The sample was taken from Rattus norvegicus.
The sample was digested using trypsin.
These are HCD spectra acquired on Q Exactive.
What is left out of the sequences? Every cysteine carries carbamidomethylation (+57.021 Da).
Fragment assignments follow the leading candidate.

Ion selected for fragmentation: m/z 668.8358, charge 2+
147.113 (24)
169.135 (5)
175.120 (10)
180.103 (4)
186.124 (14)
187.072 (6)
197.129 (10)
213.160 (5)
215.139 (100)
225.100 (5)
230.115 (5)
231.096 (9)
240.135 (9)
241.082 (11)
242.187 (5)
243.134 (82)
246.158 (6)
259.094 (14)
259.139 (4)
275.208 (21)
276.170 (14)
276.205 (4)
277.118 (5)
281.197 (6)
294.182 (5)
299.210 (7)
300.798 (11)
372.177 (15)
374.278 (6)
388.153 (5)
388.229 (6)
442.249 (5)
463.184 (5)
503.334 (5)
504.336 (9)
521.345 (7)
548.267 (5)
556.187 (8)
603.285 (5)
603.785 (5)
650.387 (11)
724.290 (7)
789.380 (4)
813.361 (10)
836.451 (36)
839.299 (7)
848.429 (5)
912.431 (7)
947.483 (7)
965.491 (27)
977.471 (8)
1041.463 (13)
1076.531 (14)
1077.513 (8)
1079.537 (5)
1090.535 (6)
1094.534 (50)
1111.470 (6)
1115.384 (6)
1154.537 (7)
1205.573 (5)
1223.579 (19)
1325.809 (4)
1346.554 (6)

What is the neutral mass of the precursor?
(m/z − 1.00728) × 2 = 1335.657 Da.

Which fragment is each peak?
147.11 y1; 275.21 y2; 374.28 y3; 521.35 y4; 650.39 y5; 836.45 y7; 965.49 y8; 1094.53 y9; 1223.58 y10; 243.13 b2; 372.18 b3; 503.33 y4-H2O; 947.48 y8-H2O; 1076.53 y9-H2O; 1077.51 y9-NH3; 1205.57 y10-H2O; 603.29 y10-H2O²⁺; 603.79 y10-NH3²⁺; 215.14 a2; 187.07 EG internal; 231.10 EE-CO internal; 241.08 EE-H2O internal; 259.09 EE internal; 277.12 EF internal; 463.18 GEEF internal

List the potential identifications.
LEEEGEEFVKK (99%)

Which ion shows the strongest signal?
The ion a2 gives the peak at m/z 215.139; it corresponds to the first 2 residues (LE), charge 1+, minus CO.

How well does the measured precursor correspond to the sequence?
Calc. m/z 668.8352, error +0.9 ppm.